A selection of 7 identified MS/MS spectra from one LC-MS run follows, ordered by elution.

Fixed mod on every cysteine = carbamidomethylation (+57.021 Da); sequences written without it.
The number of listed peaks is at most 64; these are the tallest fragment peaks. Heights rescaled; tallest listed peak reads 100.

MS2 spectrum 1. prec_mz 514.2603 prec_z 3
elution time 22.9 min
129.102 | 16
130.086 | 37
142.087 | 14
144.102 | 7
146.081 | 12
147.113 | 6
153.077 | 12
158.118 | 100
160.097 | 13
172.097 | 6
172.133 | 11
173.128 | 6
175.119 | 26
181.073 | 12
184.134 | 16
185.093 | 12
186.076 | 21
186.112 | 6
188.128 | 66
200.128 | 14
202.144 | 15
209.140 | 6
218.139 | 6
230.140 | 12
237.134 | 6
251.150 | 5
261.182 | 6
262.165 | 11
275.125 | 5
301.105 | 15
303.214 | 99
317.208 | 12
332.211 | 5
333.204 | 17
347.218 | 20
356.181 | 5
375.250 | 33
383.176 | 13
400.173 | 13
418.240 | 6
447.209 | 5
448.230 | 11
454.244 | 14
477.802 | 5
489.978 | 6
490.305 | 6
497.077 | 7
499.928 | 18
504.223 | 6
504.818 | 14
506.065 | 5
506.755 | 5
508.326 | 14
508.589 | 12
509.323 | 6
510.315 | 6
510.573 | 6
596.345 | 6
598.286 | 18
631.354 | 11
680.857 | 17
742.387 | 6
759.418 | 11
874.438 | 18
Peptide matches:
* [+43.0058]-HHVLHDQNVDKR (confidence 0.99)
Mods: carbamylation on the N-terminus; Elemental formula: C64H101N25O20; Cleavages seen: 7 of 11
Fragment matches: 303.214 is y2, 175.119 is y1, 874.438 is y7, 680.857 is y11++, 454.244 is y11+++, 508.589 is parent-NH3+++, 153.077 is a1, 181.073 is b1, 759.418 is y6, 631.354 is y5, 742.387 is y6-NH3, 418.240 is y3, 504.223 is b8-NH3++, 447.209 is b7-NH3++

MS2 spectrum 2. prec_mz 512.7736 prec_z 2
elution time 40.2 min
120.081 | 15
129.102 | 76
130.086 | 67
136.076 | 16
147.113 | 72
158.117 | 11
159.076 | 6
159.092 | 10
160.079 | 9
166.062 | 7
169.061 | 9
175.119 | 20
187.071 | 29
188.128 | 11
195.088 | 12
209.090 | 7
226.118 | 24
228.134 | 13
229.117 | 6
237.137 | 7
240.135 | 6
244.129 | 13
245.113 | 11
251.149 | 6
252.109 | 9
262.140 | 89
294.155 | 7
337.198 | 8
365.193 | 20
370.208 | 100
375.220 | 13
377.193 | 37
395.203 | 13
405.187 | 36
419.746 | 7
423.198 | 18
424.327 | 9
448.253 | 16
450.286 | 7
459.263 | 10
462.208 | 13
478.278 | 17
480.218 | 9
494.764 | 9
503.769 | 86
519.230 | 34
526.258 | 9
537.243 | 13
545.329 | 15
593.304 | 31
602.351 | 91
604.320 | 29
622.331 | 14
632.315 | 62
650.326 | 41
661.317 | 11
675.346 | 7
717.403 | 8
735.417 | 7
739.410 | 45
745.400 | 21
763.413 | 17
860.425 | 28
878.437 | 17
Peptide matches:
* EGVHGGLIN[+0.9840]K (confidence 0.99)
Mods: deamidation on N9; Elemental formula: C44H73N13O15; Cleavages seen: 9 of 9
Fragment matches: 370.208 is y7++, 602.351 is y6, 262.140 is y2, 503.769 is parent-H2O++, 129.102 is y1-H2O, 147.113 is y1, 130.086 is y1-NH3, 632.315 is b7-H2O, 739.410 is y7, 650.326 is b7, 405.187 is b4-H2O, 519.230 is b6-H2O, 187.071 is b2, 860.425 is b9-H2O, 745.400 is b8-H2O, 365.193 is int HGGL, 423.198 is b4, 878.437 is b9, 763.413 is b8, 448.253 is y9++, 545.329 is y5, 622.331 is a7, 462.208 is b5-H2O, 228.134 is int GGL, 395.203 is a4, 375.220 is y3, 537.243 is b6, 244.129 is y2-H2O, 195.088 is int HG, 245.113 is y2-NH3, 252.109 is int HGG, 169.061 is b2-H2O, 480.218 is b5, 294.155 is int GVH, 419.746 is y8++, 735.417 is a8, 159.076 is a2, 229.117 is int IN[+0.9840]

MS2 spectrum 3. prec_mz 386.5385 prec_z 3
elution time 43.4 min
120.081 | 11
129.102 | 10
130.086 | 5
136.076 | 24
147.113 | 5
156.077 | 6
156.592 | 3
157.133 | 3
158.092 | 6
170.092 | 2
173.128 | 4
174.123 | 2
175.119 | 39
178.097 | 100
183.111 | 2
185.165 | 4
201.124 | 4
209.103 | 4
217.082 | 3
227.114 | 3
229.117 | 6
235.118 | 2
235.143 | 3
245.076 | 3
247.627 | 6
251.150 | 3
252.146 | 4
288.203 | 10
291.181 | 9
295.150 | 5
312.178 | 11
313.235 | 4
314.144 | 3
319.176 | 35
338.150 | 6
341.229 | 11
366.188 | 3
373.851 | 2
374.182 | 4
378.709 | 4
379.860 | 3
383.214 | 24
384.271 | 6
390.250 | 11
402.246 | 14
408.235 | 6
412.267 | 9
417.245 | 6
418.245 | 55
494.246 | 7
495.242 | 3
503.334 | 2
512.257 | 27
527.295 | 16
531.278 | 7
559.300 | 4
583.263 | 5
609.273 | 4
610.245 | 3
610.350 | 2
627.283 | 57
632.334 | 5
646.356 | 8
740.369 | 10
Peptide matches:
* [+42.0106]-YLVIDEAHR (confidence 0.90)
Mods: acetylation on the N-terminus; Elemental formula: C52H80N14O16; Cleavages seen: 6 of 8
Fragment matches: 627.283 is y5, 175.119 is y1, 512.257 is y4, 136.076 is imm(Y), 383.214 is y3, 312.178 is y2, 740.369 is y6, 494.246 is y4-H2O, 158.092 is y1-NH3, 247.627 is y4-H2O++, 295.150 is y2-NH3, 609.273 is y5-H2O, 366.188 is y3-NH3, 156.592 is y2++, 314.144 is y5++

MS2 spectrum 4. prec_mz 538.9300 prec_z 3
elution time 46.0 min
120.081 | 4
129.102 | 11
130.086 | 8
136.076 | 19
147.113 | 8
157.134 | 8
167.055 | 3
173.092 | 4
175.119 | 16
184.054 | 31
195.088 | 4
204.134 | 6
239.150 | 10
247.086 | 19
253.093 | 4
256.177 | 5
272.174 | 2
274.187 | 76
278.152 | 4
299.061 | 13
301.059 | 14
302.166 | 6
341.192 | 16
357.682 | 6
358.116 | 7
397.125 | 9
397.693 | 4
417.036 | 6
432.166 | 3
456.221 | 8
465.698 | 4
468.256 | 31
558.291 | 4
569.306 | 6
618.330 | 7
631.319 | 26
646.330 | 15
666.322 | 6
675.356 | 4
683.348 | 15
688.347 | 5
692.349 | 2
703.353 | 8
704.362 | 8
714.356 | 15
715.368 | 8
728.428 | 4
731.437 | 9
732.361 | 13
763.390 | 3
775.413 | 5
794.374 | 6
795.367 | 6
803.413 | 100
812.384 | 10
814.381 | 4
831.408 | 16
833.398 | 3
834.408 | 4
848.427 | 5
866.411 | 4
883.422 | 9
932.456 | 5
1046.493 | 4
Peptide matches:
* VRPDYTAQ[+0.9840]NLDHGK (confidence 0.98)
Mods: deamidation on Q8; Elemental formula: C69H107N21O24; Cleavages seen: 11 of 13
Fragment matches: 803.413 is b7, 468.256 is b4, 631.319 is b5, 136.076 is imm(Y), 341.192 is y3, 714.356 is b6-H2O, 683.348 is y6, 732.361 is b6, 129.102 is y1-H2O, 239.150 is b2-NH3, 812.384 is y7, 883.422 is y8, 456.221 is y4, 130.086 is y1-NH3, 147.113 is y1, 204.134 is y2, 569.306 is y5, 794.374 is y7-H2O, 666.322 is y6-NH3, 357.682 is b6-H2O++, 795.367 is y7-NH3, 256.177 is b2, 932.456 is b8, 775.413 is a7, 173.092 is int TA, 253.093 is int DH, 397.693 is y7-H2O++, 120.081 is b2-NH3++, 195.088 is int HG, 1046.493 is b9, 866.411 is y8-NH3

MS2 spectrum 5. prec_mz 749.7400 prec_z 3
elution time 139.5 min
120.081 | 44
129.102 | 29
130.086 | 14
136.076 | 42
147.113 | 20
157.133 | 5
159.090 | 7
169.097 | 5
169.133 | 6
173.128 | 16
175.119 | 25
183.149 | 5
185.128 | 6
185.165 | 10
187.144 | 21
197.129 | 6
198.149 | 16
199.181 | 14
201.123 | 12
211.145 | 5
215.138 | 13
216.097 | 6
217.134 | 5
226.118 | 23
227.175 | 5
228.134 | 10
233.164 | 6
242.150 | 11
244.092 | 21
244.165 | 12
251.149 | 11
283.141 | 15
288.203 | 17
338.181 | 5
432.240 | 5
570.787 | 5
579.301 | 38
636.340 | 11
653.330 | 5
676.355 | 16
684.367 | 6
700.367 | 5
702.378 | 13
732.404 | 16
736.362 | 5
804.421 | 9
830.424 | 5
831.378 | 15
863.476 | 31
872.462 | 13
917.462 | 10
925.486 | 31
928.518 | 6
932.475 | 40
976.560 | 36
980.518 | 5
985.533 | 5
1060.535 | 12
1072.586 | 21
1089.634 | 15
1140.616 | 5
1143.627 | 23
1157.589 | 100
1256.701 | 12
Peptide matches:
* TVHLANLNLLPQGAQATSELR via the M+1 peak (confidence 0.90)
Mods: none; Elemental formula: C97H164N30O31; Cleavages seen: 12 of 20
Fragment matches: 1157.589 is y11, 932.475 is y9, 579.301 is y11++, 976.560 is b9, 863.476 is b8, 175.119 is y1, 226.118 is int PQ, 288.203 is y2, 173.128 is a2, 676.355 is y6, 732.404 is b7-NH3, 283.141 is int PQG, 1089.634 is b10, 199.181 is int LL-CO, 1060.535 is y10, 201.123 is b2, 251.149 is int HL, 636.340 is b6, 228.134 is int NL, 804.421 is y7, 185.128 is int LA, 157.133 is int LA-CO, 338.181 is b3, 211.145 is int LP, 432.240 is b8++, 217.134 is b4-H2O++, 183.149 is int LP-CO, 570.787 is y11-NH3++, 227.175 is int LL

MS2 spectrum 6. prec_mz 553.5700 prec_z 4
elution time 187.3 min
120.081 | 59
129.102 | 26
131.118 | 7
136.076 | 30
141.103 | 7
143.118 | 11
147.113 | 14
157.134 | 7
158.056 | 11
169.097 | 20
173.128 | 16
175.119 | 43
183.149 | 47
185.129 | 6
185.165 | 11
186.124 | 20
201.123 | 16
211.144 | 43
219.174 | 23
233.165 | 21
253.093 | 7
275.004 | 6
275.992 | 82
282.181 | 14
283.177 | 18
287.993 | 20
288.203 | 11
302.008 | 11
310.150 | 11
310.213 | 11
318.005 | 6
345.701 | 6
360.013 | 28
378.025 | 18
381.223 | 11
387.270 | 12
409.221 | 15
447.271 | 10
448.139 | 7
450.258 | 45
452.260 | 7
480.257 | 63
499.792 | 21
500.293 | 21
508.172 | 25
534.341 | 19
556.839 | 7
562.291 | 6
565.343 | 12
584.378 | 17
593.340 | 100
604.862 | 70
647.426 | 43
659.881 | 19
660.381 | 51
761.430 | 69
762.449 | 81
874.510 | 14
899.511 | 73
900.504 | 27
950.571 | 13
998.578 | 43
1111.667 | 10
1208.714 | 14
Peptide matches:
* AVTHAIPALQ[+0.9840]PIVHDLFVLR (confidence 0.85)
* AVTHAIPALQPIVHDLFVLR via the M+1 peak (confidence 0.15)
Mods: deamidation on Q10; Elemental formula: C104H167N27O26; Cleavages seen: 16 of 19
Fragment matches under the best match: 593.340 is b6, 762.449 is y6, 899.511 is y7, 604.862 is y10++, 761.430 is b8, 480.257 is b5, 120.081 is imm(F), 660.381 is y11-H2O++, 183.149 is int IP-CO, 450.258 is y7++, 647.426 is y5, 998.578 is y8, 175.119 is y1, 211.144 is int IP, 500.293 is y8++ M+1, 499.792 is y8++, 169.097 is int PA, 534.341 is y4, 201.123 is int VT, 173.128 is int VT-CO, 409.221 is b4, 1208.714 is y10, 282.181 is int AIP, 874.510 is b9, 387.270 is y3, 565.343 is a6, 143.118 is a2, 381.223 is b8++, 310.150 is int THA, 310.213 is int PIV, 288.203 is y2, 1111.667 is y9, 447.271 is int PIVH, 157.134 is int AI-CO, 141.103 is int PA-CO, 253.093 is int HD, 452.260 is a5, 185.129 is int AI, 345.701 is b7++

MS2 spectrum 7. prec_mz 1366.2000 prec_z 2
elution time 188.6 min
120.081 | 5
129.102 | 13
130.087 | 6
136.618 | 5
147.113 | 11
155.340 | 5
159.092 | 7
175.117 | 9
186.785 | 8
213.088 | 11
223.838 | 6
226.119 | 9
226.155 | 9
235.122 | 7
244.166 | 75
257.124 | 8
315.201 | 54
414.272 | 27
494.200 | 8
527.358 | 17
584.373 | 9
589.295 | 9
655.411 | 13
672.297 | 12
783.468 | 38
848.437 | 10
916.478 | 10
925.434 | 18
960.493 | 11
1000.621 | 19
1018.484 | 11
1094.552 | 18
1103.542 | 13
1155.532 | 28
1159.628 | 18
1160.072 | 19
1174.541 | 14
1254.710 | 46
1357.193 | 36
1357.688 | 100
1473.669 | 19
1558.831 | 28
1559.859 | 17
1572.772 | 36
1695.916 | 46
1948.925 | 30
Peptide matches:
* ETFASTASQLHSNVVNYVQQIVAPK (confidence 0.99)
Mods: none; Elemental formula: C121H191N33O39; Cleavages seen: 12 of 24
Fragment matches: 1357.688 is parent-NH3++, 244.166 is y2, 315.201 is y3, 1695.916 is y15, 783.468 is y7, 1357.193 is parent-H2O++, 1572.772 is b15, 1948.925 is b18, 1558.831 is y14, 1155.532 is b11-H2O, 414.272 is y4, 1473.669 is b14, 1159.628 is y10, 925.434 is b17++, 527.358 is y5, 129.102 is y1-H2O, 655.411 is y6, 213.088 is b2-H2O, 147.113 is y1, 1018.484 is b10-H2O, 226.155 is y2-H2O, 257.124 is int QQ, 130.087 is y1-NH3, 120.081 is imm(F)

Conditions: The specimen is from Homo sapiens. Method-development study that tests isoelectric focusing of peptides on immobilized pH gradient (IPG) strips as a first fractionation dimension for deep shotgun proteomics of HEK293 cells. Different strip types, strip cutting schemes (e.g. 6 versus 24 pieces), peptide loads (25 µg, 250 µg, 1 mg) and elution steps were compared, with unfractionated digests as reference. The sample: run type: fraction series; strain: HEK293; material: cells; dose: 250 µg peptide; fraction: 06. The digestion used trypsin. Fragmented using HCD.